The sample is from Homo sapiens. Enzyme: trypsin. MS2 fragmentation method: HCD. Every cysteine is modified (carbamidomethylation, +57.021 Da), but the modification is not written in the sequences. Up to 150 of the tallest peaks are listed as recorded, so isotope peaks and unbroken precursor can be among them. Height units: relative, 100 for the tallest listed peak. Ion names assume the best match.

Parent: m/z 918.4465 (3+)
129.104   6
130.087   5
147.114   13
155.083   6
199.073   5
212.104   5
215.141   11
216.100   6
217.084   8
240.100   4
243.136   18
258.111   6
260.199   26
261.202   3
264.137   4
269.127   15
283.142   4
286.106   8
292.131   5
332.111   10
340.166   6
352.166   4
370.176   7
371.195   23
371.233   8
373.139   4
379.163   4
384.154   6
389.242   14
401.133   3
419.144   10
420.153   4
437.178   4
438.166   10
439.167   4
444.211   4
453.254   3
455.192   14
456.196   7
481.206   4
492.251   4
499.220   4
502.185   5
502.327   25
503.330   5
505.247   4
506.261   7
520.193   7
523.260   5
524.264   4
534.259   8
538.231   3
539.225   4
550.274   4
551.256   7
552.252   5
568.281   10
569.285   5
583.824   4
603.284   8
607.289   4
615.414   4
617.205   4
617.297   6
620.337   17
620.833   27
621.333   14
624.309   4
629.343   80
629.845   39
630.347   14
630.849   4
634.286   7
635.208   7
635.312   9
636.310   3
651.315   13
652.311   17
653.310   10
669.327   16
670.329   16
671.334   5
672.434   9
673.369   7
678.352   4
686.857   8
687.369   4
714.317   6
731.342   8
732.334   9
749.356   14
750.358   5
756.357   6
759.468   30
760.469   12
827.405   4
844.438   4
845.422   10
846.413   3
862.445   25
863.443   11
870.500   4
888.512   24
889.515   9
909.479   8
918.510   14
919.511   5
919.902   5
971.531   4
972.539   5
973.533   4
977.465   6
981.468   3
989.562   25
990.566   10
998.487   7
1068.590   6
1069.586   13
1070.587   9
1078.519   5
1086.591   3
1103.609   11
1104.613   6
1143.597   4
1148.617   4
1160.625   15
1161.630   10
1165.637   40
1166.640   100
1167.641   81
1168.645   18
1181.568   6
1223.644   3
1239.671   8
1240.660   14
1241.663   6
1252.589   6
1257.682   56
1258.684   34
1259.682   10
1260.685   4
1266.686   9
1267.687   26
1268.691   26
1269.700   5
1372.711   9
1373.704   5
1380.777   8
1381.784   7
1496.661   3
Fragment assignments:
m/z 147.11: y1 +K
m/z 260.20: y2 +L
m/z 389.24: y3 +E
m/z 502.33: y4 +L
m/z 615.41: y5 +I
m/z 672.43: y6 +G
m/z 759.47: y7 +S
m/z 888.51: y8 +E
m/z 989.56: y9 +T
m/z 1103.61: y10 +N
m/z 1160.63: y11 +G
m/z 1257.68: y12 +P
m/z 629.34: y12²⁺
m/z 1372.71: y13 +D
m/z 686.86: y13²⁺
m/z 243.14: b2 +LE
m/z 371.20: b3 +Q
m/z 534.26: b4 +Y
m/z 635.31: b5 +T
m/z 749.36: b6 +N
m/z 862.45: b7 +I
m/z 977.47: b8 +D
m/z 1078.52: b9 +T
m/z 1252.59: b11 +SS
m/z 1496.66: b13 +ED
m/z 129.10: y1-H2O
m/z 130.09: y1-NH3
m/z 371.23: y3-H2O
m/z 870.50: y8-H2O
m/z 972.54: y9-NH3
m/z 1143.60: y11-NH3
m/z 1239.67: y12-H2O
m/z 1240.66: y12-NH3
m/z 620.34: y12-H2O²⁺
m/z 620.83: y12-NH3²⁺
m/z 678.35: y13-NH3²⁺
m/z 617.30: b5-H2O
m/z 731.34: b6-H2O
m/z 732.33: b6-NH3
m/z 215.14: a2
m/z 506.26: a4
m/z 155.08: internal-PG
m/z 199.07: internal-DT-H2O
m/z 216.10: internal-TN
m/z 217.08: internal-DT
m/z 240.10: internal-EQ-H2O
m/z 258.11: internal-EQ
m/z 264.14: internal-QY-CO
m/z 269.13: internal-PGN
m/z 292.13: internal-QY
m/z 332.11: internal-SED
m/z 370.18: internal-PGNT
m/z 379.16: internal-YTN
m/z 384.15: internal-DPGN
m/z 419.14: internal-SSED
m/z 444.21: internal-TNID
m/z 492.25: internal-YTNI
m/z 499.22: internal-PGNTE
m/z 261.20: y2 M+1
m/z 503.33: y4 M+1
m/z 621.33: y12-NH3²⁺ M+1
m/z 629.85: y12²⁺ M+1
m/z 630.35: y12²⁺ M+2
m/z 630.85: y12²⁺ M+3
m/z 636.31: b5 M+1
m/z 750.36: b6 M+1
m/z 760.47: y7 M+1
m/z 863.44: b7 M+1
m/z 889.52: y8 M+1
m/z 990.57: y9 M+1
m/z 1104.61: y10 M+1
m/z 1161.63: y11 M+1
m/z 1241.66: y12-NH3 M+1
m/z 1258.68: y12 M+1
m/z 1259.68: y12 M+2
m/z 1260.69: y12 M+3
m/z 1373.70: y13 M+1
Candidates, best first:
  LEQYTNIDTSSEDPGNTESGILELK, probability 0.99
Modifications: none
Chemical formula: C116H185N29O48
Bonds covered: 22 of 24
Protein's organism: Homo sapiens
Order not fixed by the main ion series: L1-E2